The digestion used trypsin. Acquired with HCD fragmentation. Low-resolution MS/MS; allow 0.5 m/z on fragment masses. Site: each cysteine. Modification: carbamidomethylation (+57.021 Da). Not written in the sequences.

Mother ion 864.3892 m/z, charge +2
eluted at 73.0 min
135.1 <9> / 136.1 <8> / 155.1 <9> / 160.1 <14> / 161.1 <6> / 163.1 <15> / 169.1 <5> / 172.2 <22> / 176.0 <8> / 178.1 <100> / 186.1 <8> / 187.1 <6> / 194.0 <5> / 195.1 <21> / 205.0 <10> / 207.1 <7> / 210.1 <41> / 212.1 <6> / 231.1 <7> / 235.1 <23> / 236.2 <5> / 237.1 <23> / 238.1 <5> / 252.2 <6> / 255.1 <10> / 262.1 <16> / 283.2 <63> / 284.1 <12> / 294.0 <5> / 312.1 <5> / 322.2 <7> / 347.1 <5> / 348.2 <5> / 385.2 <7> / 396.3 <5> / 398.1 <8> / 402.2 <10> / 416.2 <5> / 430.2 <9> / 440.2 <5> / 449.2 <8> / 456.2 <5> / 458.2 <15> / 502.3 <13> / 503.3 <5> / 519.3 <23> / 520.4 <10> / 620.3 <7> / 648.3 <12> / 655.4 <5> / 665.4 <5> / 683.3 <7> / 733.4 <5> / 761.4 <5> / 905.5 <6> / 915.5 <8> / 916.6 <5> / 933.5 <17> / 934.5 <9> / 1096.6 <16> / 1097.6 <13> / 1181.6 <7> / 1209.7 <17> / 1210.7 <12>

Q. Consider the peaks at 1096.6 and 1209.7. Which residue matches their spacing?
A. The peaks are 113.1 apart, matching leucine or isoleucine (L/I) with residue mass 113.1.

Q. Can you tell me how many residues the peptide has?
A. It has 15 residues.

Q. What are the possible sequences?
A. FGEDPHSYYLPGQFA
Match probability: 99%

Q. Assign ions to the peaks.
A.
237.1,y2
519.3,y5
205.0,b2
449.2,b4
683.3,b6
933.5,b8
1096.6,b9
1209.7,b10
347.1,y3-H2O
502.3,y5-NH3
665.4,b6-H2O
915.5,b8-H2O
655.4,a6
905.5,a8
1181.6,a10
503.3,y5-NH3 isotope
520.4,y5 isotope
916.6,b8-H2O isotope
934.5,b8 isotope
1097.6,b9 isotope
1210.7,b10 isotope

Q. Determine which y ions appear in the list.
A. y2 and y5.

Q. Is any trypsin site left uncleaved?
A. It has none.

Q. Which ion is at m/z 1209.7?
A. Ion b10 is the peak at m/z 1209.7: the first 10 residues (FGEDPHSYYL), charge 1+.

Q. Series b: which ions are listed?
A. b2, b4, b6, b8, b9 and b10.